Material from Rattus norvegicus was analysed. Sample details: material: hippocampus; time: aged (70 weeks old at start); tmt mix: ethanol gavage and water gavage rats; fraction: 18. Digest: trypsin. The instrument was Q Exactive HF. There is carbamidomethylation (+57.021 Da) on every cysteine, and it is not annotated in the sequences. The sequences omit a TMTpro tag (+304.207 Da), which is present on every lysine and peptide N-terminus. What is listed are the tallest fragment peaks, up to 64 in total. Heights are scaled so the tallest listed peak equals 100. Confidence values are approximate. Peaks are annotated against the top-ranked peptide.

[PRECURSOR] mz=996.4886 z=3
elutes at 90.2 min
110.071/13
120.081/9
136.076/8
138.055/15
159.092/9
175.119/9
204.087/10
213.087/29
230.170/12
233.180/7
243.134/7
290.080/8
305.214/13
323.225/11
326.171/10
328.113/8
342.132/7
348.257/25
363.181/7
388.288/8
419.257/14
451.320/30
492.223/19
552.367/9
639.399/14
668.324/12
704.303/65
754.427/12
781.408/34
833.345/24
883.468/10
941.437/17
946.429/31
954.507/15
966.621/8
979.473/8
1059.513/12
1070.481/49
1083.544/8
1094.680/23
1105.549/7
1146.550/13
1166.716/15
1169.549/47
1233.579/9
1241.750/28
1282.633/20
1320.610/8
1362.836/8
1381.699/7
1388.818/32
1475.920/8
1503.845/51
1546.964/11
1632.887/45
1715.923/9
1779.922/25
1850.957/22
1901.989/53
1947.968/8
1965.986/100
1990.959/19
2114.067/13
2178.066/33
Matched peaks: b6+ at 1070.48 | b7+ at 1169.55 | b4+ at 781.41 | y1+ at 451.32 | b8+ at 1282.63 | b5+ at 941.44 | y6+ at 954.51 | y3+ at 639.40 | tag ion at 305.21 | b3+ at 668.32 | y4+ at 754.43 | y5+ at 883.47 | W immonium at 159.09 | y2+ at 552.37 | Y immonium at 136.08 | y7+ at 1083.54 | b9+ at 1381.70 | b7-CH4SO+ at 1105.55
Top hit: M(+15.99)SEICEVLVYSSWEAEDSTK
Reliability: 99%
Other candidates: nothing close
Mods: oxidation on M1
Molecular formula: C117[13C]14H205N25[15N]4O45S2
Monoisotopic mass: 2986.4437 Da
Explained intensity: 26%
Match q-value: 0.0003
Observed mass: 2986.444 Da
Order not shown by the fragments: M1-E3, Y10-W13